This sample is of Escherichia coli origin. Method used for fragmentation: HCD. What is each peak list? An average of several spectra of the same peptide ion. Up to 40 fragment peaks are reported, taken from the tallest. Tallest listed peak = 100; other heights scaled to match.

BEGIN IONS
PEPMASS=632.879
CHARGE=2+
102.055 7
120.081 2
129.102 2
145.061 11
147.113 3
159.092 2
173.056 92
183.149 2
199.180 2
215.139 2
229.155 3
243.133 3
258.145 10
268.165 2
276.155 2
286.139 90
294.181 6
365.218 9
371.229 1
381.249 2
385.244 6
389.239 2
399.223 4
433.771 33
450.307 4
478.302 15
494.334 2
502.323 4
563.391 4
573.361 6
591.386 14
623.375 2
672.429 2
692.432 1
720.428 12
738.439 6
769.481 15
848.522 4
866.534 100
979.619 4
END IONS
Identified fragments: 147.113 y1 +K, 276.155 y2 +E, 389.239 y3 +L, 502.323 y4 +L, 573.361 y5 +A, 672.429 y6 +V, 769.481 y7 +P, 385.244 y7(2+), 866.534 y8 +P, 433.771 y8(2+), 979.619 y9 +L, 173.056 b1 +[+43.0058]-E, 286.139 b2 +L, 399.223 b3 +L, 129.102 y1-H2O, 848.522 y8-H2O, 145.061 a1, 258.145 a2, 371.229 a3, 215.139 LE-CO internal, 243.133 LE internal, 268.165 PVA internal, 294.181 PPV internal, 365.218 PPVA internal, 381.249 PVAL internal, 478.302 PPVAL internal, 494.334 PVALL internal, 591.386 PPVALL internal, 623.375 PVALLE internal, 102.055 imm(E)
Top hit: [+43.0058]-ELLPPVALLEK 99%
Theoretical neutral mass: 1263.7438 Da | Matched intensity: 92% | Source protein: Phospho-2-dehydro-3-deoxyheptonate aldolase, Phe-sensitive (aroG, P0AB91) | Protein positions: 15-25 | Stretches of unproven order: none